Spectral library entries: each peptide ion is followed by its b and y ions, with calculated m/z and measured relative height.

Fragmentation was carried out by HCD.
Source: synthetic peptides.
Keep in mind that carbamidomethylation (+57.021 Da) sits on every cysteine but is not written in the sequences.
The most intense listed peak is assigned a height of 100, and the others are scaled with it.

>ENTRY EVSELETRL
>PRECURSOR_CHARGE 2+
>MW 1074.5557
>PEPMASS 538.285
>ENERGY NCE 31
mz                   RelativeIntensity    annotation
--------------------------------------------------------------
132.102              8                    y(1)
229.118              13                   b(2)
389.251              32                   y(3)
518.293              48                   y(4)
631.377              58                   y(5)
760.420              17                   y(6)
847.452              100                  y(7)

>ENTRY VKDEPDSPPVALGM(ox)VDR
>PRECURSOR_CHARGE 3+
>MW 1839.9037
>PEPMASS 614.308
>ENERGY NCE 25
mz                   RelativeIntensity    annotation
--------------------------------------------------------------
175.119              4                    y(1)
228.171              3                    b(2)
268.628              1                    y(4)(2+)
290.146              4                    y(2)
297.139              5                    y(5)(2+)
343.198              1                    b(3)
353.681              20                   y(6)(2+)
386.180              3                    b(7)(2+)
389.200              8                    y(7)(2+)
434.706              28                   b(8)(2+)
472.240              9                    b(4)
483.232              31                   b(9)(2+)
487.260              11                   y(9)(2+)
532.767              17                   b(10)(2+)
535.787              48                   y(10)(2+)
536.250              11                   y(4)
568.285              30                   b(11)(2+)
569.293              7                    b(5)
579.303              3                    y(11)(2+)
593.271              100                  y(5)
624.827              17                   b(12)(2+)
653.338              5                    b(13)(2+)
684.320              4                    b(6)
685.343              7                    y(13)(2+)
706.355              35                   y(6)
726.856              1                    b(14)(2+)
771.352              27                   b(7)
777.392              46                   y(7)
868.405              5                    b(8)
876.461              11                   y(8)
965.457              1                    b(9)
973.514              19                   y(9)
1064.526             12                   b(10)
1070.566             1                    y(10)
1135.563             21                   b(11)
1248.647             2                    b(12)

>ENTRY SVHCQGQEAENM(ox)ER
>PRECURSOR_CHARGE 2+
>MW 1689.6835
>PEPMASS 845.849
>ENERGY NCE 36
mz                   RelativeIntensity    annotation
--------------------------------------------------------------
175.119              26                   y(1)
304.162              5                    y(2)
324.167              100                  b(3)
484.197              19                   b(4)
565.240              7                    y(4)
694.282              7                    y(5)
752.799              34                   y(12)(2+)
765.320              19                   y(6)
797.336              5                    b(7)
894.362              6                    y(7)
926.378              6                    b(8)
1079.442             23                   y(9)
1126.458             35                   b(10)
1207.501             14                   y(10)
1367.531             19                   y(11)

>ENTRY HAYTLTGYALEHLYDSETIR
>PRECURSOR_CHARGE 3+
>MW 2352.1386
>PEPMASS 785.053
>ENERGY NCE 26
mz                   RelativeIntensity    annotation
--------------------------------------------------------------
175.119              11                   y(1)
209.103              88                   b(2)
344.177              2                    b(6)(2+)
372.167              17                   b(3)
389.251              7                    y(3)
454.219              8                    b(8)(2+)
473.214              7                    b(4)
489.738              8                    b(9)(2+)
546.280              2                    b(10)(2+)
567.283              31                   y(9)(2+)
586.298              8                    b(5)
605.325              30                   y(5)
631.804              4                    y(10)(2+)
679.330              37                   b(12)(2+)
687.346              4                    b(6)
688.346              4                    y(11)(2+)
720.352              12                   y(6)
723.865              4                    y(12)(2+)
735.872              25                   b(13)(2+)
744.367              7                    b(7)
817.404              2                    b(14)(2+)
833.907              11                   y(14)(2+)
874.918              14                   b(15)(2+)
883.416              57                   y(7)
884.431              49                   y(15)(2+)
907.431              6                    b(8)
940.973              18                   y(16)(2+)
978.468              17                   b(9)
991.497              39                   y(17)(2+)
996.500              39                   y(8)
1073.029             100                  y(18)(2+)
1091.552             7                    b(10)
1108.547             44                   y(19)(2+)
1133.559             40                   y(9)
1220.595             29                   b(11)
1262.601             19                   y(10)
1375.685             7                    y(11)

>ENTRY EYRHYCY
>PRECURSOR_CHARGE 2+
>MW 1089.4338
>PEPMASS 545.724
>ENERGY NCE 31
mz                   RelativeIntensity    annotation
--------------------------------------------------------------
182.081              21                   y(1)
293.640              10                   b(4)(2+)
342.112              83                   y(2)
375.172              26                   b(5)(2+)
449.214              52                   b(3)
455.187              42                   b(6)(2+)
481.203              17                   y(6)(2+)
586.273              100                  b(4)
749.337              67                   b(5)
798.335              25                   y(5)
909.367              16                   b(6)

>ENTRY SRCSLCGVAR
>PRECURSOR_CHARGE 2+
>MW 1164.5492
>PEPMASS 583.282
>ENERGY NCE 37
mz                   RelativeIntensity    annotation
--------------------------------------------------------------
175.119              100                  y(1)
244.140              18                   b(2)
246.156              15                   y(2)
402.246              21                   y(4)
496.226              6                    b(9)(2+)
539.766              13                   y(9)(2+)
562.277              50                   y(5)
604.287              16                   b(5)
675.361              28                   y(6)
762.393              57                   y(7)
764.318              14                   b(6)
821.339              46                   b(7)
922.423              84                   y(8)
991.445              24                   b(9)

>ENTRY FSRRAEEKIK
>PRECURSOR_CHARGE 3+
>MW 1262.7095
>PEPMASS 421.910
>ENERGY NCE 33
mz                   RelativeIntensity    annotation
--------------------------------------------------------------
147.113              20                   y(1)
260.197              3                    y(2)
274.159              2                    b(4)(2+)
374.198              6                    b(6)(2+)
438.720              15                   b(7)(2+)
502.767              100                  b(8)(2+)
559.309              13                   b(9)(2+)
1004.527             2                    b(8)

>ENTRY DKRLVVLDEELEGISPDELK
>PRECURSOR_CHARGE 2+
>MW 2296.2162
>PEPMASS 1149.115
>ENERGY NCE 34
mz                   RelativeIntensity    annotation
--------------------------------------------------------------
147.113              23                   y(1)
260.197              32                   y(2)
389.239              25                   y(3)
400.230              8                    b(3)
504.266              10                   y(4)
513.314              4                    b(4)
599.327              7                    b(10)(2+)
601.319              100                  y(5)
612.383              13                   b(5)
655.869              3                    b(11)(2+)
688.351              75                   y(6)
711.451              11                   b(6)
720.391              4                    b(12)(2+)
748.901              15                   b(13)(2+)
801.435              6                    y(7)
805.443              6                    b(14)(2+)
824.535              24                   b(7)
848.959              3                    b(15)(2+)
858.457              28                   y(8)
939.562              48                   b(8)
954.999              3                    b(17)(2+)
987.499              8                    y(9)
1019.521             9                    b(18)(2+)
1027.554             3                    y(18)(2+)
1068.605             11                   b(9)
1076.063             5                    b(19)(2+)
1091.602             33                   y(19)(2+)
1100.583             4                    y(10)
1197.647             12                   b(10)
1229.626             3                    y(11)
1310.731             7                    b(11)
1358.669             5                    y(12)
1439.774             9                    b(12)
1496.796             6                    b(13)

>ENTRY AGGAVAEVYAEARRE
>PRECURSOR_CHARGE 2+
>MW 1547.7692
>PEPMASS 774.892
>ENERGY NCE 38
mz                   RelativeIntensity    annotation
--------------------------------------------------------------
129.066              8                    b(2)
148.060              4                    y(1)
186.087              67                   b(3)
257.124              100                  b(4)
304.162              10                   y(2)
356.193              26                   b(5)
427.230              10                   b(6)
447.725              4                    y(7)(2+)
460.263              2                    y(3)
497.259              27                   y(8)(2+)
531.300              12                   y(4)
556.273              13                   b(7)
561.781              4                    y(9)(2+)
597.299              11                   y(10)(2+)
646.833              10                   y(11)(2+)
655.341              4                    b(8)
660.342              2                    y(5)
682.352              5                    y(12)(2+)
701.365              6                    b(14)(2+)
710.863              36                   y(13)(2+)
731.379              6                    y(6)
739.373              7                    y(14)(2+)
818.404              1                    b(9)
894.443              10                   y(7)
993.511              11                   y(8)
1122.554             9                    y(9)
1193.591             15                   y(10)
1245.622             1                    b(13)
1292.659             3                    y(11)

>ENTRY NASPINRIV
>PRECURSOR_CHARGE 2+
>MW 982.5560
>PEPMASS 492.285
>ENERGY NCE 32
mz                   RelativeIntensity    annotation
--------------------------------------------------------------
118.086              1                    y(1)
186.087              41                   b(2)
273.119              9                    b(3)
356.229              32                   y(6)(2+)
387.271              2                    y(3)
399.745              5                    y(7)(2+)
501.314              20                   y(4)
614.398              17                   y(5)
711.451              100                  y(6)
798.483              41                   y(7)
869.520              2                    y(8)

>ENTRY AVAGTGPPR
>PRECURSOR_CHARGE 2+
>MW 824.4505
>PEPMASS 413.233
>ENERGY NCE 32
mz                   RelativeIntensity    annotation
--------------------------------------------------------------
171.113              34                   b(2)
175.119              5                    y(1)
242.150              3                    b(3)
272.172              3                    y(2)
369.224              11                   y(3)
426.246              21                   y(4)
527.294              10                   y(5)
584.315              36                   y(6)
655.352              100                  y(7)
754.421              1                    y(8)

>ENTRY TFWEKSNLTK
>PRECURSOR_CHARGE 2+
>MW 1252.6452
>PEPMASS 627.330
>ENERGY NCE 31
mz                   RelativeIntensity    annotation
--------------------------------------------------------------
147.113              20                   y(1)
248.160              21                   y(2)
249.123              36                   b(2)
361.245              2                    y(3)
435.203              11                   b(3)
475.287              6                    y(4)
503.272              86                   y(8)(2+)
554.277              3                    b(9)(2+)
562.320              33                   y(5)
564.245              6                    b(4)
576.806              30                   y(9)(2+)
690.414              46                   y(6)
692.340              2                    b(5)
779.372              2                    b(6)
819.457              60                   y(7)
893.415              7                    b(7)
1005.536             100                  y(8)
1107.547             2                    b(9)
1152.605             2                    y(9)

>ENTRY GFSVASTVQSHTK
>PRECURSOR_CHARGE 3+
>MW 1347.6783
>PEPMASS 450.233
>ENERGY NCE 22
mz                   RelativeIntensity    annotation
--------------------------------------------------------------
147.113              1                    y(1)
205.097              24                   b(2)
248.160              3                    y(2)
292.129              6                    b(3)
350.193              1                    y(6)(2+)
385.219              1                    y(3)
400.717              2                    y(7)(2+)
444.233              56                   y(8)(2+)
462.235              2                    b(5)
472.251              6                    y(4)
479.751              45                   y(9)(2+)
529.285              16                   y(10)(2+)
572.801              100                  y(11)(2+)
600.310              11                   y(5)
699.378              5                    y(6)
800.426              4                    y(7)
887.458              6                    y(8)
958.495              8                    y(9)

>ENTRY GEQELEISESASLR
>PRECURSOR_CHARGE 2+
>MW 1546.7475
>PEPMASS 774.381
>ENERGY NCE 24
mz                   RelativeIntensity    annotation
--------------------------------------------------------------
175.119              5                    y(1)
187.071              12                   b(2)
288.203              4                    y(2)
315.130              18                   b(3)
375.235              13                   y(3)
444.173              26                   b(4)
446.272              10                   y(4)
533.304              20                   y(5)
557.257              25                   b(5)
662.347              25                   y(6)
681.349              13                   y(12)(2+)
686.299              29                   b(6)
749.379              100                  y(7)
799.383              22                   b(7)
862.463              70                   y(8)
886.415              7                    b(8)
991.505              80                   y(9)
1015.458             2                    b(9)
1102.490             2                    b(10)
1104.589             36                   y(10)
1173.527             1                    b(11)
1233.632             19                   y(11)
1361.691             2                    y(12)